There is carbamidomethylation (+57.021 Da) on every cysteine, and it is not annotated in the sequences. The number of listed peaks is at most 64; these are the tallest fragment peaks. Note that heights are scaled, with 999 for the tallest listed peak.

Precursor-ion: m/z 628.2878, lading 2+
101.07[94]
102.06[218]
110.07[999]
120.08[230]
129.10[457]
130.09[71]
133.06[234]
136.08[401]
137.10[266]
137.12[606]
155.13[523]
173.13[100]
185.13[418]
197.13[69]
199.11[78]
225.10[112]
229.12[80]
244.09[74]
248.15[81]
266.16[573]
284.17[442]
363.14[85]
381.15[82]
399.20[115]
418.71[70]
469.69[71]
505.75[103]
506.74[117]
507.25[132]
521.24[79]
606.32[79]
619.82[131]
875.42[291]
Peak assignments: 155.13 y1 +K(+8) | 284.17 y2 +E | 399.20 y3 +D | 875.42 y7 | 506.74 y8++ +H | 244.09 b2 +DQ | 381.15 b3 +H | 137.12 y1-H2O | 266.16 y2-H2O | 363.14 b3-H2O | 225.10 internal HS | 229.12 internal LD | 101.07 imm. Q | 102.06 imm. E | 110.07 imm. H | 120.08 imm. F | 507.25 y8++ 13C
Shortlist:
* DQHSFELDEK(+8) (very high, 99%)
PTMs: a heavy SILAC label on K10
Chemical formula: C47[13C]6H78N12[15N]2O21
Theoretical neutral mass: 1254.5608 Da
Intensity explained: 64%
Bonds covered: 5 of 9
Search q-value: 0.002
Neutral mass: 1254.561 Da
Order not shown by the fragments: D1-Q2, S4-L7

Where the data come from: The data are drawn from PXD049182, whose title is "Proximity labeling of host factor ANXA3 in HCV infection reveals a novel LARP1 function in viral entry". Conditions of this sample: organism: Homo sapiens; hepatitis C virus; strain: Huh7.5; material: cell lysate streptavidin pull-down; extract: biotinylated proteins, streptavidin enrichment, in-gel trypsin digest. The digest was prepared with trypsin. Instrument = Q Exactive; fragmentation = HCD.